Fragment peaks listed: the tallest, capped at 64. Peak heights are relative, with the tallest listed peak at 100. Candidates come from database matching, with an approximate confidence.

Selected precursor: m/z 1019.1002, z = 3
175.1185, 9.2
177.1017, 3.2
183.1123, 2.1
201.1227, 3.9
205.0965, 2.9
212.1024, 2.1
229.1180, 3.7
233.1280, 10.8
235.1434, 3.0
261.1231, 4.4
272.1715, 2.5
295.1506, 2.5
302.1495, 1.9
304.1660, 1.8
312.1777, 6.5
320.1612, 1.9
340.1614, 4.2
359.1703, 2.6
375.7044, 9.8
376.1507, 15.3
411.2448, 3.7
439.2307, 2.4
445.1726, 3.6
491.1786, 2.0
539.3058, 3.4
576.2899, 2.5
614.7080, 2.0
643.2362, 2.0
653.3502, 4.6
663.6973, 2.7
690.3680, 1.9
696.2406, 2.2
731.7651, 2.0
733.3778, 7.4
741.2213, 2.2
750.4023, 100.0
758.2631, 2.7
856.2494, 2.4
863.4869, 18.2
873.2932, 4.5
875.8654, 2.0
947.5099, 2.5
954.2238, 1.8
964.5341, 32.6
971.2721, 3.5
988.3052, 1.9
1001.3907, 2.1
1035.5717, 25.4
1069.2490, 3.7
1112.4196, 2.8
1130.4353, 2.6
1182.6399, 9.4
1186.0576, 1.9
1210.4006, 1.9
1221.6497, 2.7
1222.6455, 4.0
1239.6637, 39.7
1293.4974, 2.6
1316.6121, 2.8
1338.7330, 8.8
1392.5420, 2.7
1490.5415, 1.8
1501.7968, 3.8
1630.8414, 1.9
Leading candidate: LDPYDS[+79.9663]S[+79.9663]EDDKEYVGFATLPNQVHR
Posterior probability: 35%
Runners-up: LDPY[+79.9663]DS[+79.9663]SEDDKEYVGFATLPNQVHR (prob. 35%); LDPY[+79.9663]DSS[+79.9663]EDDKEYVGFATLPNQVHR (prob. 30%)
These differ only in where the modification sits.
Taxon: Mus musculus
Precursor neutral mass: 3054.279 Da
Identified fragments, taking the likeliest candidate:
- 175.12: y1
- 177.10: int. GF-CO
- 201.12: a2
- 205.10: int. GF
- 212.10: int. PN
- 229.12: b2
- 233.13: int. PY-CO
- 261.12: int. PY
- 295.15: y2-NH3
- 304.17: int. VGF
- 312.18: y2
- 320.16: int. YVG
- 340.16: int. PNQ
- 375.70: y6++
- 376.15: int. DPY
- 411.24: y3
- 439.23: int. PNQV
- 491.18: int. DPYD
- 539.31: y4
- 576.29: int. PNQVH
- 653.35: y5
- 733.38: y6-NH3
- 750.40: y6
- 863.49: y7
- 947.51: y8-NH3
- 964.53: y8
- 1035.57: y9
- 1182.64: y10
- 1221.65: y11-H2O
- 1222.65: y11-NH3
- 1239.66: y11
- 1338.73: y12
- 1501.80: y13
- 1630.84: y14

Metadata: Derived from Mus musculus. Recorded for this sample: strain: C57; material: sensorimotor cortex homogenate; treatment: alpha-synuclein preformed fibrils; time: 3 months post-injection; extract: phosphopeptide enrichment (PolyMAC). Proteins were cut into peptides with trypsin. These are HCD spectra acquired on Orbitrap Fusion Lumos.